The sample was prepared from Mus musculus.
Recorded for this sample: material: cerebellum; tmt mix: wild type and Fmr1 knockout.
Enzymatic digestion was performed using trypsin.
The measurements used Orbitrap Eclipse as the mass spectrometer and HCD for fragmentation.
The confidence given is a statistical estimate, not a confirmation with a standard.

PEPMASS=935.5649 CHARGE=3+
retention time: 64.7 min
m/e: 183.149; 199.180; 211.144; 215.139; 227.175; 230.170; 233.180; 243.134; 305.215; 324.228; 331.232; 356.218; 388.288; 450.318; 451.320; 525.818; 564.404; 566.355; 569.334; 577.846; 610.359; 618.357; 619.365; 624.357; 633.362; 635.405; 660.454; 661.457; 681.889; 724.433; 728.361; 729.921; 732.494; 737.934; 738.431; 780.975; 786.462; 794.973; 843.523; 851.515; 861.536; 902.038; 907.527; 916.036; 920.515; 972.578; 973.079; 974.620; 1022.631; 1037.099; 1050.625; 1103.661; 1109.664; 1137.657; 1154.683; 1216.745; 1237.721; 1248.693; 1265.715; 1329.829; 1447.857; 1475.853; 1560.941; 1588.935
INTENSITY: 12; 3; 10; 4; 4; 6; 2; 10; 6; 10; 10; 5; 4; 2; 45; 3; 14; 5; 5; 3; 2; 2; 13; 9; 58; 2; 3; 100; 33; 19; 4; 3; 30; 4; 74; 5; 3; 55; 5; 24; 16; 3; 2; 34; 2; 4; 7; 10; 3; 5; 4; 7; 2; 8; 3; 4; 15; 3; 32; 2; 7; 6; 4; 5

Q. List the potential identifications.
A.
1. [TMTpro]-SREIFLSQPILLELEAPLK[TMTpro] - 99%

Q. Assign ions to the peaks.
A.
y1	451.320
y2	564.404
y3	661.457
y3++	331.232
y4	732.494
y5	861.536
y6	974.620
y7	1103.661
y8	1216.745
y9	1329.829
b6	1050.625
b6++	525.818
b7	1137.657
b7++	569.334
b8	1265.715
b8++	633.362
b9++	681.889
b10	1475.853
b10++	738.431
b11	1588.935
b11++	794.973
b12++	851.515
b13++	916.036
b14++	972.578
b15++	1037.099
y5-H2O	843.523
b5-NH3	920.515
b8-NH3	1248.693
b8-H2O++	624.357
b10-NH3++	729.921
b11-NH3++	786.462
b13-NH3++	907.527
a6	1022.631
a7	1109.664
a8	1237.721
a10	1447.857
a11	1560.941
internal PI-CO	183.149
internal IL-CO	199.180
internal PI	211.144
internal EI-CO	215.139
internal IL	227.175
internal EI	243.134
internal PIL	324.228
internal LLE	356.218
internal PILLE	566.355
tag ion	305.215
b14++ isotope	973.079

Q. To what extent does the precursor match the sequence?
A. Calc. m/z 935.5642, error +0.7 ppm.